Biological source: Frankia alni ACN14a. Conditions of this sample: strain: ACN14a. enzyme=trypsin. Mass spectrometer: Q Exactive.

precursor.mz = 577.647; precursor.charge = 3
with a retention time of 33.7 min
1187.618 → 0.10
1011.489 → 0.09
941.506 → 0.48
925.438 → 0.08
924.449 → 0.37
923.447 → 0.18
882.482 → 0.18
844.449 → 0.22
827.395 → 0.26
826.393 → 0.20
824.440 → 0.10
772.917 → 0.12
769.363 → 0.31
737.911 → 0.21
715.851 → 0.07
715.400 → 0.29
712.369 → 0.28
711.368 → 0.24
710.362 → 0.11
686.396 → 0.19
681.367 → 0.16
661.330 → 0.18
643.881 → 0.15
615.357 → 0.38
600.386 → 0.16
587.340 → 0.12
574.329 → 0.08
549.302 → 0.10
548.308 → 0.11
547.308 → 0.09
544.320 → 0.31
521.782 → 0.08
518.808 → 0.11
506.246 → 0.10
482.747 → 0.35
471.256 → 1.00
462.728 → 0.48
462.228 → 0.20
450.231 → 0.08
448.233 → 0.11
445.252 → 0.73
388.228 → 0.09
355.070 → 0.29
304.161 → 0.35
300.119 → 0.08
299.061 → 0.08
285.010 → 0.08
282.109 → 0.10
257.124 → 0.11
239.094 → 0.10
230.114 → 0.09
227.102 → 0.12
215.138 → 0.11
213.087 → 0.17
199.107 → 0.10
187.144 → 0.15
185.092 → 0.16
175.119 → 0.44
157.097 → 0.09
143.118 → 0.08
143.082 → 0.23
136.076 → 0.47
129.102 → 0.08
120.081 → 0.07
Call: AGQLLRDQYAAVGAAAR
Probability correct: 99%
Formula: C74H123N25O23; Explained intensity: 26%; Backbone bonds with an ion: 9 of 16; Source protein: Serine/threonine protein phosphatase (FRAAL0280, Q0RTY8); Measured neutral mass: 1729.919 Da; Stretches of unproven order: A1-Q3, L5-Q8
Ion assignments:
* 136.076 = Imm-Y
* 175.119 = y_1
* 257.124 = b_3
* 388.228 = y_4
* 445.252 = y_5
* 544.320 = y_6
* 615.357 = y_7
* 681.367 = y_13++
* 686.396 = y_8
* 737.911 = y_14++
* 882.482 = b_8
* 1187.618 = b_11